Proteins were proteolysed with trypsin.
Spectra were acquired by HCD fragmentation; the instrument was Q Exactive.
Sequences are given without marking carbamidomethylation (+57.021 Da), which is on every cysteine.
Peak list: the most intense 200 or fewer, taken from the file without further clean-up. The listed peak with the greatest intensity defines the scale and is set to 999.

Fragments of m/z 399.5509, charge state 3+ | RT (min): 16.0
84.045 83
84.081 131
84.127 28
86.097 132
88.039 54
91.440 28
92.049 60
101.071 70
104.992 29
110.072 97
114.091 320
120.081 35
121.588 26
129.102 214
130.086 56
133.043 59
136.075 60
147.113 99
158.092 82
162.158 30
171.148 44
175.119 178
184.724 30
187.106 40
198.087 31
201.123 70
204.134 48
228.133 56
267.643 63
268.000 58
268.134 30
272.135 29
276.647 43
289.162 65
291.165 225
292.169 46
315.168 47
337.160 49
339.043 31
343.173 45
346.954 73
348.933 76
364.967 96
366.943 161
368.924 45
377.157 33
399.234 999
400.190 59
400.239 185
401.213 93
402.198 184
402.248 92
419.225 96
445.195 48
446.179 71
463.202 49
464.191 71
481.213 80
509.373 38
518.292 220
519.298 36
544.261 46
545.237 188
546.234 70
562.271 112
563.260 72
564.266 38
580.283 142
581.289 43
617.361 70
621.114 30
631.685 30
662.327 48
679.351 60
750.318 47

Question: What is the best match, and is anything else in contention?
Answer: QAHGSVVVQSGK, probability 99%

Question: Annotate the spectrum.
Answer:
- 291.165: y3
- 518.292: y5
- 129.102: y1-H2O
- 402.198: y4-NH3
- 580.283: b6
- 84.081: imm K-NH3
- 562.271: b6-H2O
- 147.113: y1
- 110.072: imm H
- 419.225: y4
- 401.213: y4-H2O
- 84.045: imm Q-NH3
- 481.213: b5
- 563.260: b6-NH3
- 464.191: b5-NH3
- 617.361: y6
- 101.071: a1
- 679.351: b7
- 130.086: y1-NH3
- 463.202: b5-H2O
- 337.160: b3
- 204.134: y2
- 662.327: b7-NH3
- 315.168: internal VQS
- 292.169: y3 iso1
- 581.289: b6 iso1
- 187.106: y2-NH3
- 564.266: b6-NH3 iso1
- 519.298: y5 iso1
- 377.157: b4-NH3